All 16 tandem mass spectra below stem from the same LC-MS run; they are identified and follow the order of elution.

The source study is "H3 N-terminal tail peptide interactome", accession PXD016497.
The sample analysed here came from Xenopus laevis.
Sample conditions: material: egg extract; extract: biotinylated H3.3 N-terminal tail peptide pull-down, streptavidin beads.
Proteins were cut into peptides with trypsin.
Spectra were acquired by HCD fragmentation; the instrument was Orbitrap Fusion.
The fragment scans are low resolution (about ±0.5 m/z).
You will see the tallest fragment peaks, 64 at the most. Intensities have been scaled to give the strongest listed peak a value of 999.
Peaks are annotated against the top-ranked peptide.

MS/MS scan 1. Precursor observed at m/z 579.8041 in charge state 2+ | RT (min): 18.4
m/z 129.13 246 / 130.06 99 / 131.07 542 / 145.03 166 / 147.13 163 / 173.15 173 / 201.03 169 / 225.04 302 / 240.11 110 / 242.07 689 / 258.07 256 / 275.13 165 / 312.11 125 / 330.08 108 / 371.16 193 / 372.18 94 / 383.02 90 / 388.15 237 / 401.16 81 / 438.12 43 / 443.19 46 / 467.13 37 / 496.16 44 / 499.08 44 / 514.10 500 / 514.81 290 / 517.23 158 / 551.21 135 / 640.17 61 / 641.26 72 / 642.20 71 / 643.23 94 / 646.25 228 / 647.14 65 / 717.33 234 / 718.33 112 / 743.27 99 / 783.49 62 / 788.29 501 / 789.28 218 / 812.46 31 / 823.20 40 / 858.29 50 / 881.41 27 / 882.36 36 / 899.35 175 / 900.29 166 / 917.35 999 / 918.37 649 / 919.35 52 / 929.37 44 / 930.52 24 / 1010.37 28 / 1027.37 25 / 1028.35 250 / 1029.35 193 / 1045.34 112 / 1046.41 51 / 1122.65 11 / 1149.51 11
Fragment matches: 129.13 [y1-18] | 147.13 [y1] | 225.04 [b2-17] | 242.07 [b2] | 258.07 [y2-17] | 275.13 [y2] | 371.16 [b3] | 388.15 [y3] | 496.16 [b5-17] | 517.23 [y4] | 642.20 [b6] | 646.25 [y5] | 647.14 [y5 isotope] | 717.33 [y6] | 718.33 [y6 isotope] | 743.27 [a7] | 788.29 [y7] | 789.28 [y7 isotope] | 899.35 [y8-18] | 917.35 [y8] | 918.37 [y8 isotope] | 1027.37 [y9-18] | 1028.35 [y9-17] | 1029.35 [y9-17 isotope] | 1045.34 [y9] | 1046.41 [y9 isotope]
Possible sequences:
1. IQEAAEELQK: 0.99
Calculated mass: 1157.5928 Da
Precursor mass error: +0.7 ppm
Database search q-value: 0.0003

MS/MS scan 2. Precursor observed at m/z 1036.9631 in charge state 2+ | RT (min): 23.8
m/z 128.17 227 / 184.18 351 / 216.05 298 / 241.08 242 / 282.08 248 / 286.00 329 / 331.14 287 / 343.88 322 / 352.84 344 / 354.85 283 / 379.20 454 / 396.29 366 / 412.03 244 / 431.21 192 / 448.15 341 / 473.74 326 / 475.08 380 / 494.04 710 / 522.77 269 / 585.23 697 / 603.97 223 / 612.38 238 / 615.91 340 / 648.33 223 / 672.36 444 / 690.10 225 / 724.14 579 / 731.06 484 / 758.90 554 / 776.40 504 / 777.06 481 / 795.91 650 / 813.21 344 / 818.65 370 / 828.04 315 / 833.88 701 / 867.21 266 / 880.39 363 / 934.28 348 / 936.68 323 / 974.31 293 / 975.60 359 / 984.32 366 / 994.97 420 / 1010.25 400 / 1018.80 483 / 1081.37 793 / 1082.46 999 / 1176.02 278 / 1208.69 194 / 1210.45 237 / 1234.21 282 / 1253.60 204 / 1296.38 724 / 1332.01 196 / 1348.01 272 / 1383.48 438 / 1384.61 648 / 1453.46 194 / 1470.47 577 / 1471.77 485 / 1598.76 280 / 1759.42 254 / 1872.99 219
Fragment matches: 431.21 [y4-17] | 448.15 [y4] | 475.08 [b6] | 648.33 [y6] | 690.10 [b9] | 777.06 [b10] | 974.31 [b12-18] | 1081.37 [y11] | 1234.21 [b15-17] | 1296.38 [y13] | 1383.48 [y14] | 1453.46 [y15-17] | 1470.47 [y15] | 1598.76 [y17]
Possible sequences:
1. SGSGGEGASSSQSDGSSSITSLK: 0.90
Calculated mass: 2071.9142 Da
Precursor mass error: -1.2 ppm
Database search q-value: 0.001
Taxon: Xenopus laevis

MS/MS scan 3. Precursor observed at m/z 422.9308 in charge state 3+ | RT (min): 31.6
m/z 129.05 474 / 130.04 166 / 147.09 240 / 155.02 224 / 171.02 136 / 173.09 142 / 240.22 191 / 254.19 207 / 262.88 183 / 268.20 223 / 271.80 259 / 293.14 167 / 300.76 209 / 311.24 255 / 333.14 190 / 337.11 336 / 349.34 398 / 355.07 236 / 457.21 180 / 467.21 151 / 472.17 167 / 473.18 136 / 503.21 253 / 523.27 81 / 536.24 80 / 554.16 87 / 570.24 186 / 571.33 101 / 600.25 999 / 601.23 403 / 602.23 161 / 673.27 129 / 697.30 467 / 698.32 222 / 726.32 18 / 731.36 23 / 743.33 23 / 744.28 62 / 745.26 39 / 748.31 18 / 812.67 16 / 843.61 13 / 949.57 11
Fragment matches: 129.05 [y1-18] | 147.09 [y1] | 300.76 [y6^2] | 333.14 [y3] | 349.34 [y7^2] | 457.21 [b4] | 503.21 [y5] | 570.24 [b5] | 600.25 [y6] | 601.23 [y6 isotope] | 697.30 [y7] | 698.32 [y7 isotope]
Possible sequences:
1. LKQSLPPGLSVK: 0.99
Calculated mass: 1265.7707 Da
Precursor mass error: -0.1 ppm
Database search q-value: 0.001
Taxon: Xenopus laevis

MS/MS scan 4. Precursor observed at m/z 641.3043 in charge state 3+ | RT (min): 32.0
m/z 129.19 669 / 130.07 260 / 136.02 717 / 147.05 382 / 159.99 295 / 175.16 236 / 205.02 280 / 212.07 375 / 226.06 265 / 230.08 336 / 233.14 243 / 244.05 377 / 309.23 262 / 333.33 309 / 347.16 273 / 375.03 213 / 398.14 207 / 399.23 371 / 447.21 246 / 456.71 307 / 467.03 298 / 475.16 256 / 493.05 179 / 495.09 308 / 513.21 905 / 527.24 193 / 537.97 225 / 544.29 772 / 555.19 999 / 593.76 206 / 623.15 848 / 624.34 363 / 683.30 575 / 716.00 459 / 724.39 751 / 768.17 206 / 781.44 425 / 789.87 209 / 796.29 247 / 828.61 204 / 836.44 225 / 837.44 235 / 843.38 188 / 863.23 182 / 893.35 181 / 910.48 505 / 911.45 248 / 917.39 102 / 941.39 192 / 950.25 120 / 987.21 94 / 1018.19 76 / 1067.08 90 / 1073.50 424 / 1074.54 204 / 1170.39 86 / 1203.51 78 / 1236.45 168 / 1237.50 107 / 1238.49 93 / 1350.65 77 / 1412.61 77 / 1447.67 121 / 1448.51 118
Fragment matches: 136.02 [immonium Y] | 175.16 [y1] | 205.02 [a2] | 233.14 [b2] | 399.23 [y3] | 475.16 [b4] | 555.19 [y5] | 683.30 [y6] | 724.39 [y12^2] | 781.44 [y13^2] | 796.29 [y7] | 836.44 [y14-18^2] | 910.48 [y8] | 911.45 [y8 isotope] | 1073.50 [y9] | 1074.54 [y9 isotope] | 1236.45 [y10] | 1237.50 [y10 isotope] | 1350.65 [y11] | 1447.67 [y12] | 1448.51 [y12 isotope]
Possible sequences:
1. MTQNPNYYNLQGVSHR: 0.99
Calculated mass: 1920.8901 Da
Precursor mass error: +0.5 ppm
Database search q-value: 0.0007

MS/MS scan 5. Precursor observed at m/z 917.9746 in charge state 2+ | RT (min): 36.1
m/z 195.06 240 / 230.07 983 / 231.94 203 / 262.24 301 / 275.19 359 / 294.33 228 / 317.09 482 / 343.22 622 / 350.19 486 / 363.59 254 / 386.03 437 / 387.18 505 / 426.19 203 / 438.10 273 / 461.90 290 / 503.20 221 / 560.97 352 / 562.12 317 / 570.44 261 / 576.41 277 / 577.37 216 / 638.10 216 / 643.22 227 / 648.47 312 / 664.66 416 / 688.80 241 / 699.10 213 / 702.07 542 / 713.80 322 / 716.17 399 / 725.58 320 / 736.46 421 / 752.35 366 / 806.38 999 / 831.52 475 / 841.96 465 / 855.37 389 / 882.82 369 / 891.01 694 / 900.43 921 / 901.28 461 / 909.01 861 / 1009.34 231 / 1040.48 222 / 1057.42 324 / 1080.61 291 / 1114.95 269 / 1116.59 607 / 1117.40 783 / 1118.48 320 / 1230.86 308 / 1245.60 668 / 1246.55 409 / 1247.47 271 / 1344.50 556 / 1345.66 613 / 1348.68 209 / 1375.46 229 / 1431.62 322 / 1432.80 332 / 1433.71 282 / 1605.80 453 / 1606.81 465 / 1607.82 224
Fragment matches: 230.07 [b2] | 275.19 [y2] | 317.09 [b3] | 386.03 [b4-18] | 387.18 [b4-17] | 831.52 [y7] | 909.01 [precursor-18^2] | 1116.59 [y10] | 1245.60 [y11] | 1246.55 [y11 isotope] | 1344.50 [y12] | 1431.62 [y13] | 1432.80 [y13 isotope] | 1605.80 [y15] | 1606.81 [y15 isotope]
Possible sequences:
1. TQSSSVEGEVDLNTLKK: 0.99
Calculated mass: 1833.9320 Da
Precursor mass error: +1.4 ppm
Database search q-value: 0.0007

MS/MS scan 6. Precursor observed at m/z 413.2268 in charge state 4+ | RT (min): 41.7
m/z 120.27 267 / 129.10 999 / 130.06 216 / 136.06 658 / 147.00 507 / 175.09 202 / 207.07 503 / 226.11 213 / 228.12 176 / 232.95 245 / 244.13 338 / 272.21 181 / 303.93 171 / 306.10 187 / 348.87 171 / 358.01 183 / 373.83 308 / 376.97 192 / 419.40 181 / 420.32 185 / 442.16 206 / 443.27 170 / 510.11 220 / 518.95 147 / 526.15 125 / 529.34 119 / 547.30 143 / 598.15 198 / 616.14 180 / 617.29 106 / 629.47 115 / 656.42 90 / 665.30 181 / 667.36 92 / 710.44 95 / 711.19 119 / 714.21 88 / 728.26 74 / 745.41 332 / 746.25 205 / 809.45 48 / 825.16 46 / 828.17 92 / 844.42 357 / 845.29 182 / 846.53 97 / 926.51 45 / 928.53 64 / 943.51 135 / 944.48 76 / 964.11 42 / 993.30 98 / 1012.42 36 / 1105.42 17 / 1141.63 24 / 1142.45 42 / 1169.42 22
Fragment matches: 129.10 [y1-18] | 147.00 [y1 or a2] | 175.09 [b2] | 244.13 [y4^2] | 303.93 [b3-18] | 358.01 [y9^3] | 616.14 [y5] | 629.47 [y11^2] | 665.30 [y12^2] | 728.26 [y6-17] | 745.41 [y6] | 746.25 [y6 isotope] | 844.42 [y7] | 845.29 [y7 isotope] | 926.51 [y8-17] | 943.51 [y8] | 944.48 [y8 isotope]
Possible sequences:
1. SSFAADKVVEEIRAK: 0.99
Calculated mass: 1648.8784 Da
Precursor mass error: -0.2 ppm
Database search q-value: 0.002

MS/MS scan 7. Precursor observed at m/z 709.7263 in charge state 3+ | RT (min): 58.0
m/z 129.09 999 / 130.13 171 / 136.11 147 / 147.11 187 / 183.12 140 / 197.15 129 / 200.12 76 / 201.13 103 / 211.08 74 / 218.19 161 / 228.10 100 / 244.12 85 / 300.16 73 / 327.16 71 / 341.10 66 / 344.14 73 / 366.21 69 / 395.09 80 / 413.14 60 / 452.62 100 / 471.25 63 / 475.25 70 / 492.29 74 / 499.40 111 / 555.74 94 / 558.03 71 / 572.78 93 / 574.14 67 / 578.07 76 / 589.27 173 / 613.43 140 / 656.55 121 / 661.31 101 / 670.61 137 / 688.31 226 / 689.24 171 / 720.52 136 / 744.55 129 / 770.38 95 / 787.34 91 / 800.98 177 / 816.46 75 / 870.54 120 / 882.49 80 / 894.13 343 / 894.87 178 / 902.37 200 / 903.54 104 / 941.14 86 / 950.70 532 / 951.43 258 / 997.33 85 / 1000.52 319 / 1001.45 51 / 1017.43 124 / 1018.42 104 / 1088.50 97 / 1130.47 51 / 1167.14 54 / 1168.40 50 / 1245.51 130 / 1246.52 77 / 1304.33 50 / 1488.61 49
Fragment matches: 129.09 [y1-18] | 147.11 [y1] | 201.13 [y2-17] | 211.08 [b2-17] | 218.19 [y2] | 228.10 [b2] | 341.10 [b3] | 475.25 [y5] | 499.40 [b10^2] | 555.74 [b11^2] | 589.27 [y6] | 613.43 [b12^2] | 670.61 [b13^2] | 688.31 [y7] | 720.52 [b14^2] | 744.55 [y15^2] | 770.38 [y8-17 or b15^2] | 787.34 [y8] | 800.98 [y16^2] | 870.54 [b17^2] | 882.49 [b9] | 894.13 [y18^2] | 902.37 [y9] | 903.54 [y9 isotope] | 950.70 [y19^2] | 1000.52 [y20^2] | 1017.43 [y10] | 1130.47 [y11] | 1245.51 [y12] | 1246.52 [y12 isotope]
Possible sequences:
1. KVIGELGGKDLDDVVNSGLAK: 0.99
Calculated mass: 2126.1583 Da
Precursor mass error: -0.6 ppm
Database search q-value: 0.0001
Taxon: Xenopus laevis

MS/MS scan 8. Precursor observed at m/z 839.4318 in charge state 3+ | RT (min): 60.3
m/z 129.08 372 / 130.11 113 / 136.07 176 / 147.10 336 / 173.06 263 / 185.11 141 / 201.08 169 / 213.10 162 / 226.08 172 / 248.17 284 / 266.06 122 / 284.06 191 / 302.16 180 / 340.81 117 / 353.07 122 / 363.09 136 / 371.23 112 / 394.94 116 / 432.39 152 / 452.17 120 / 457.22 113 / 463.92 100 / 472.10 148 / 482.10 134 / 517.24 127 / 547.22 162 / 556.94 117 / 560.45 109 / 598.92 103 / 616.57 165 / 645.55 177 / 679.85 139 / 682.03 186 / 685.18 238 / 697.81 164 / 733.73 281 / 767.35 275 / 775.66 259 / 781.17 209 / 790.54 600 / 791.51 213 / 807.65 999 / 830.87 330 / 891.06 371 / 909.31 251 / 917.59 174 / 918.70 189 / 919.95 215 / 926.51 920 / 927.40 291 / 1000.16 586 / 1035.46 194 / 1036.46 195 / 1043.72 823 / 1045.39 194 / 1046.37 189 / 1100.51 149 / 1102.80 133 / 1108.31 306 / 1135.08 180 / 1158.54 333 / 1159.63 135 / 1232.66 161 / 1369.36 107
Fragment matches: 129.08 [y1-18] | 136.07 [immonium Y] | 147.10 [y1] | 173.06 [a2] | 201.08 [b2] | 248.17 [y2] | 284.06 [b3-18] | 302.16 [b3] | 363.09 [y3] | 457.22 [y9^2 or y12^3] | 547.22 [y5] | 790.54 [y14^2] | 891.06 [y16^2] | 926.51 [y17^2] | 1000.16 [y18^2] | 1043.72 [y19^2] | 1108.31 [y20^2] | 1135.08 [b21^2] | 1158.54 [y21^2] | 1232.66 [y11]
Possible sequences:
1. EATESFASNPIHYRPVAVALDTK: 0.99
Calculated mass: 2515.2707 Da
Precursor mass error: +1.1 ppm
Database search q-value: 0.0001

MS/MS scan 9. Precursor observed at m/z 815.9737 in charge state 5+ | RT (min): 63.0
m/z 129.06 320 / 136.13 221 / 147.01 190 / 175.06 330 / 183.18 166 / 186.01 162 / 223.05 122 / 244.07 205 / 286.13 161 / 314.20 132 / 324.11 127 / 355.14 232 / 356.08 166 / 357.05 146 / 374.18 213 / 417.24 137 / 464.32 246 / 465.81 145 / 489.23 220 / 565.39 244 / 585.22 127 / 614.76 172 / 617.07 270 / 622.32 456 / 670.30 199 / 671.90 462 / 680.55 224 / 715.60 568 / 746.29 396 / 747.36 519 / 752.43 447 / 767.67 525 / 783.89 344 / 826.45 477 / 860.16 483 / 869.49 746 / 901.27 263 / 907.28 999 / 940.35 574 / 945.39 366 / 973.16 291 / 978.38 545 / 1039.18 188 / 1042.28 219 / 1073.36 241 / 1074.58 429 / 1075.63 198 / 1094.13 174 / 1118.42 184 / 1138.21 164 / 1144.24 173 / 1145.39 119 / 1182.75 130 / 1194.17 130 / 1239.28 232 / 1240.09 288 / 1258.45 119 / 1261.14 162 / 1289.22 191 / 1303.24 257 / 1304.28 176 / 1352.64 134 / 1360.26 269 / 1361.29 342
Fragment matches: 175.06 [y1] | 286.13 [y2-17 or b3-18] | 374.18 [y3] | 489.23 [y4] | 585.22 [b6] | 617.07 [y5] | 622.32 [b11^2] | 671.90 [b12^2] | 715.60 [b13^2] | 746.29 [y6] | 826.45 [b22^3] | 907.28 [b24^3] | 940.35 [b25^3] | 945.39 [y8] | 978.38 [b26^3] | 1073.36 [y9] | 1239.28 [b22^2] | 1258.45 [y11 or y22^2] | 1303.24 [b23^2] | 1360.26 [b24^2]
Possible sequences:
1. SDTSGHFERLLVSMCQGNRDENQNVNAQQAEQDAQR: 0.90
Calculated mass: 4074.8257 Da
Precursor mass error: +1.6 ppm
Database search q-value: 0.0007
Taxon: Xenopus laevis

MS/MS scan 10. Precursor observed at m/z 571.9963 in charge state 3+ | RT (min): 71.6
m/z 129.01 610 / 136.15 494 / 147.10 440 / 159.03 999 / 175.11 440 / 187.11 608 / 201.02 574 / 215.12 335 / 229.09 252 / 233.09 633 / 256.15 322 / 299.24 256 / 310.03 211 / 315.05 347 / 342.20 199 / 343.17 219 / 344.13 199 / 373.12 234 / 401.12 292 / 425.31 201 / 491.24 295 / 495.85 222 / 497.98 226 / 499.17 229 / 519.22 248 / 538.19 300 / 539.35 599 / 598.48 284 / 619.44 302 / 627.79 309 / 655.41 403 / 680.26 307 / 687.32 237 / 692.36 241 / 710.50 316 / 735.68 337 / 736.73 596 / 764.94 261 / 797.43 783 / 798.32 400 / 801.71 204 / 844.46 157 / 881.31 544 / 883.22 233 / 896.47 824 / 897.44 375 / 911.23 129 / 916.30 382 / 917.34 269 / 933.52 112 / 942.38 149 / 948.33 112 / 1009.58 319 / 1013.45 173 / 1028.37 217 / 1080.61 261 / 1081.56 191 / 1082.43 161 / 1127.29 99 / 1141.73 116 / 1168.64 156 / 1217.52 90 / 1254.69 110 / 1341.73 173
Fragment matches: 129.01 [y1-18] | 147.10 [y1] | 159.03 [a2] | 187.11 [b2] | 256.15 [b3-18 or y4^2] | 373.12 [b4 or y3] | 519.22 [a6] | 627.79 [y12^2] | 687.32 [b8-18] | 692.36 [y6-18] | 710.50 [y6] | 764.94 [y15^2] | 797.43 [y7] | 798.32 [y7 isotope] | 896.47 [y8] | 897.44 [y8 isotope] | 1009.58 [y9] | 1080.61 [y10] | 1081.56 [y10 isotope] | 1254.69 [y12] | 1341.73 [y13 or b14]
Possible sequences:
1. VSSVSSSALVSSLHLLK: 0.99
Calculated mass: 1712.9672 Da
Precursor mass error: -0.1 ppm
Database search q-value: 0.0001

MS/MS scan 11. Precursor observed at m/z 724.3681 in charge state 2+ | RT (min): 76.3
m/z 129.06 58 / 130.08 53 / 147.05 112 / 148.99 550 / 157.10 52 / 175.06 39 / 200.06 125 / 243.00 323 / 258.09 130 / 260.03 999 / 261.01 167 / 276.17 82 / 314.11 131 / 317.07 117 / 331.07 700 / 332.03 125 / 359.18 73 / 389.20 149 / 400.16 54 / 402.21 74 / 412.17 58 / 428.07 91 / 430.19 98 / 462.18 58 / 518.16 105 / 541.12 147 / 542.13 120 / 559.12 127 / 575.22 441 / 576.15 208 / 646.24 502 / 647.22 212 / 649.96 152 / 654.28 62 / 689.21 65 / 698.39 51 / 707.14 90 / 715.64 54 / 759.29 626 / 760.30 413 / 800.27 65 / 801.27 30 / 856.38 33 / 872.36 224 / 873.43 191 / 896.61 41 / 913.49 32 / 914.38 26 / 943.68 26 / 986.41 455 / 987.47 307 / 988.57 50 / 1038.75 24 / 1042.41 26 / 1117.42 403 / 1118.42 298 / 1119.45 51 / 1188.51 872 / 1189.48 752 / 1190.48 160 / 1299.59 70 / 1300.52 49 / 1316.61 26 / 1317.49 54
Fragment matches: 129.06 [y1-18] | 147.05 [y1] | 243.00 [b2-17] | 258.09 [y2-18] | 260.03 [b2] | 276.17 [y2] | 314.11 [b3-17] | 331.07 [b3] | 389.20 [y3] | 462.18 [b4] | 518.16 [y4] | 559.12 [b5-17] | 575.22 [y5] | 576.15 [b5] | 646.24 [y6] | 647.22 [y6 isotope] | 649.96 [y12-18^2] | 689.21 [b6] | 759.29 [y7] | 856.38 [b8-17] | 872.36 [y8] | 986.41 [y9] | 987.47 [y9 isotope] | 1042.41 [b10-17] | 1117.42 [y10] | 1118.42 [y10 isotope] | 1188.51 [y11] | 1189.48 [y11 isotope] | 1299.59 [y12-17] | 1300.52 [y12-17 isotope] | 1316.61 [y12]
Possible sequences:
1. MQAMNILAGELEK: 0.99
Calculated mass: 1446.7211 Da
Precursor mass error: +0.4 ppm
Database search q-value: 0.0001

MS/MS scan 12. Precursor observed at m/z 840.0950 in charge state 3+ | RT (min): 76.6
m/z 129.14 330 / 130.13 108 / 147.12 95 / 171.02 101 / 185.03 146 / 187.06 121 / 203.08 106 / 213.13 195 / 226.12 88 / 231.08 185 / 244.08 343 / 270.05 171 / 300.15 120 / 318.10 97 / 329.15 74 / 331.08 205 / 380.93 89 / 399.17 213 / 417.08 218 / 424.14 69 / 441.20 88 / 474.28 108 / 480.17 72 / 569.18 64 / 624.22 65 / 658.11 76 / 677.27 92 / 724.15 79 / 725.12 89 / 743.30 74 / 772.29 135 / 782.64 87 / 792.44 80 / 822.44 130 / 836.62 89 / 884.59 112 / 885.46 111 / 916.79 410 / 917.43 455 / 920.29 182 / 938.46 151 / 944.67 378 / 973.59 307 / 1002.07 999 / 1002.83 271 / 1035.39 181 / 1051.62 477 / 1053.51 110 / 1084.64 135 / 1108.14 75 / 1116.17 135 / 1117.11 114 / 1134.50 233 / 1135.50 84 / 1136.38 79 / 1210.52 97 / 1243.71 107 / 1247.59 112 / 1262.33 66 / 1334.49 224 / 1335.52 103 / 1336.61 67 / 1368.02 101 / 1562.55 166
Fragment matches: 129.14 [y1-18] | 147.12 [y1] | 187.06 [b2] | 226.12 [y2-18] | 244.08 [y2] | 270.05 [b3-18] | 331.08 [y3] | 399.17 [b4-18] | 417.08 [b4] | 624.22 [y11^2] | 677.27 [y6] | 724.15 [y13^2] | 743.30 [b8] | 822.44 [y15-18^2] | 917.43 [y17^2] | 920.29 [y8] | 938.46 [b10-18] | 973.59 [y18^2] | 1002.07 [y19^2] | 1035.39 [y9] | 1051.62 [y20^2] | 1053.51 [b11-18] | 1116.17 [y21^2] | 1134.50 [y10] | 1135.50 [y10 isotope] | 1210.52 [y23^2] | 1247.59 [y11] | 1334.49 [y12] | 1335.52 [y12 isotope] | 1562.55 [y14]
Possible sequences:
1. VSTEVGIGNVDLSIVDKDQSMSPK: 0.99
Calculated mass: 2517.2632 Da
Precursor mass error: -0.0 ppm
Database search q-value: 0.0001
Taxon: Xenopus laevis

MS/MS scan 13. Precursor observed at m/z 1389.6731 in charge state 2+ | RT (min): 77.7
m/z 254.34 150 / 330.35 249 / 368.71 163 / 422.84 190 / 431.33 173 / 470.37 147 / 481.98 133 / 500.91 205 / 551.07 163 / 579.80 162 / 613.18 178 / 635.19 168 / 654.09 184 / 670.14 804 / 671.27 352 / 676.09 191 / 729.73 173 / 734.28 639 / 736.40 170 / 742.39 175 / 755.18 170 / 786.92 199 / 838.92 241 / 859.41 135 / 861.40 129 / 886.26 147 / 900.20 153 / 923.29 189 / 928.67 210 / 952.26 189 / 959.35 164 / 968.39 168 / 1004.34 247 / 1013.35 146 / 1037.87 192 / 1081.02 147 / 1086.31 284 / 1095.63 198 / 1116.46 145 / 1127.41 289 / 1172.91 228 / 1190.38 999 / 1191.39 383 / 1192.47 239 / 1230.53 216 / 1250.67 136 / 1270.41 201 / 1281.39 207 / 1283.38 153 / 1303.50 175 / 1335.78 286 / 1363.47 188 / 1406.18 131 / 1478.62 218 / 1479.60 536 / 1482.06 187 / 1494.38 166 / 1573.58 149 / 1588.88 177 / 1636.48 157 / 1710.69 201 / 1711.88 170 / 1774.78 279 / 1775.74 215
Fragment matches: 613.18 [b6-18] | 670.14 [b7-18] | 671.27 [b7-18 isotope] | 734.28 [y6] | 786.92 [y14-18^2] | 886.26 [b9-17] | 1004.34 [b10] | 1190.38 [y10] | 1191.39 [y10 isotope] | 1303.50 [y11] | 1774.78 [y16] | 1775.74 [y16 isotope]
Possible sequences:
1. NSQTSLGSQTPSLSSLPETEPLTTM[Oxidation]R: 0.90
Calculated mass: 2777.3389 Da
Precursor mass error: -2.6 ppm
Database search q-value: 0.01
Taxon: Xenopus laevis

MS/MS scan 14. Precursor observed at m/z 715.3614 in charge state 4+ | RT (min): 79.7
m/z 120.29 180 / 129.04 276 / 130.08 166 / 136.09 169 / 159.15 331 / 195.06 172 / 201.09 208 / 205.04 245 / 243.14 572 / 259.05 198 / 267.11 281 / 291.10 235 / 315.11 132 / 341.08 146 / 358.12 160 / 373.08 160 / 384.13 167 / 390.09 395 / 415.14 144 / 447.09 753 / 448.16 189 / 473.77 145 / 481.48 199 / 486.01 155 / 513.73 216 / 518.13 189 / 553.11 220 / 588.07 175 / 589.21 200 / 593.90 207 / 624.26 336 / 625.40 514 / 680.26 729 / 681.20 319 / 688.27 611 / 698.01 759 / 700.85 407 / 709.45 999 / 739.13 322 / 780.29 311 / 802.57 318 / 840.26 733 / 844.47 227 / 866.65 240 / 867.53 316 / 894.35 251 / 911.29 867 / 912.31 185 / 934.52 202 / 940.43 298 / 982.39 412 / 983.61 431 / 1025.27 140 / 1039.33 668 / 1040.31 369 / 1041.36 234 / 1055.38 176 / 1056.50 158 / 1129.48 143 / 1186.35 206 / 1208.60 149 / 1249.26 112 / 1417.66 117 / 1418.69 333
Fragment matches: 129.04 [y1-18] | 159.15 [immonium W] | 267.11 [a2] | 625.40 [y11^2] | 680.26 [y6] | 681.20 [y6 isotope] | 709.45 [y13^2] | 780.29 [b6] | 802.57 [y15^2] | 866.65 [y17^2] | 940.43 [y18^2] | 983.61 [y19^2] | 1129.48 [b21-18^2] | 1417.66 [y13]
Possible sequences:
1. FFADWLISM[Oxidation]GASVPAPTNKEPPTHTK: 0.99
Calculated mass: 2857.4109 Da
Precursor mass error: +2.0 ppm
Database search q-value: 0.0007
Taxon: Xenopus laevis

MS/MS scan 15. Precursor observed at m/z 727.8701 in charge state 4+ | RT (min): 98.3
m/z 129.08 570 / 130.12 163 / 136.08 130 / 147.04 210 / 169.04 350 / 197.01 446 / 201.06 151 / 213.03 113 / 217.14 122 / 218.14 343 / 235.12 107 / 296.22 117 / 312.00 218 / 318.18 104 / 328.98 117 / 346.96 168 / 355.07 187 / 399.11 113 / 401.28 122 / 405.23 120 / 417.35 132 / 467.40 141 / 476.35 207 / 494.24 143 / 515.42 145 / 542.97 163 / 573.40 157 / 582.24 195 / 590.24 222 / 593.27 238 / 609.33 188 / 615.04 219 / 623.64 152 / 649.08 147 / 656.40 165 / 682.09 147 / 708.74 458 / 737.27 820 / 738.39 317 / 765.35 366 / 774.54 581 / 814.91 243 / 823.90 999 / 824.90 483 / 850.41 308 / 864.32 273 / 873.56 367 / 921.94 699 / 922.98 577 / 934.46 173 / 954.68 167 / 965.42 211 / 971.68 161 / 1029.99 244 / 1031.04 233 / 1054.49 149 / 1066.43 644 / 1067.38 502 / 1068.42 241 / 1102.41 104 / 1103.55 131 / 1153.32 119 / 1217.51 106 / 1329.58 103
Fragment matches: 129.08 [y1-18] | 147.04 [y1] | 201.06 [y2-17] | 218.14 [y2] | 405.23 [b3] | 476.35 [b8^2] | 494.24 [y4] | 582.24 [b10^2] | 590.24 [b5] | 593.27 [y5] | 615.04 [y17^3] | 708.74 [y13^2] | 737.27 [b6] | 738.39 [b6 isotope] | 765.35 [y7] | 774.54 [y14^2] | 814.91 [y15-18^2] | 823.90 [y15^2] | 850.41 [b7] | 864.32 [y8] | 873.56 [y16^2] | 921.94 [y17^2] | 934.46 [b8-17] | 965.42 [y9] | 1029.99 [y19^2] | 1066.43 [b9] | 1067.38 [b9 isotope] | 1102.41 [y10] | 1329.58 [y12]
Possible sequences:
1. KFEQGFITDPVVMSLNHTVGDVFEAK: 0.99
Calculated mass: 2907.4477 Da
Precursor mass error: +1.2 ppm
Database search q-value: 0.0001

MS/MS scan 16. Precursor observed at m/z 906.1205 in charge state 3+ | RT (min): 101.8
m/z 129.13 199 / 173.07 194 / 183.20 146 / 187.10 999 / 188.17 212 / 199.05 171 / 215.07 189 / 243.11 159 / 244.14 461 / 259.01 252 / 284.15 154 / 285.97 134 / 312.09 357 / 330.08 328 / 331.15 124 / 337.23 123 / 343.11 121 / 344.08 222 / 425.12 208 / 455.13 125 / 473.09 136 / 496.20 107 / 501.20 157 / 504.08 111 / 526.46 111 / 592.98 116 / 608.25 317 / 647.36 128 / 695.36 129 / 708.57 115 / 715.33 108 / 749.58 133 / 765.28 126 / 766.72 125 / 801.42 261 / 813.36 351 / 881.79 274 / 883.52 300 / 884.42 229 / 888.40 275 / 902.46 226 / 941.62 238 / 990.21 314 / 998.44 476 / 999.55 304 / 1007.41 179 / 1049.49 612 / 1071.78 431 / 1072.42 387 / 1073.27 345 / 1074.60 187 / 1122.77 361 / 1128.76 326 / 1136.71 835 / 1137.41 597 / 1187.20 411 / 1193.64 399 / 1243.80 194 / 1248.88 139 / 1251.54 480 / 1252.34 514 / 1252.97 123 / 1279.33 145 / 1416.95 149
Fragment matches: 129.13 [y1-18] | 187.10 [a2] | 215.07 [b2] | 244.14 [y2] | 344.08 [b3] | 455.13 [b4-18] | 473.09 [b4] | 592.98 [y11^2] | 608.25 [y6] | 695.36 [y7] | 766.72 [b14^2] | 1049.49 [y20^2] | 1122.77 [y21^2] | 1187.20 [y22^2] | 1251.54 [y23^2]
Possible sequences:
1. TIEEFVEEARAEGADVFQSPGPIPK: 0.90
Calculated mass: 2715.3392 Da
Precursor mass error: +0.2 ppm
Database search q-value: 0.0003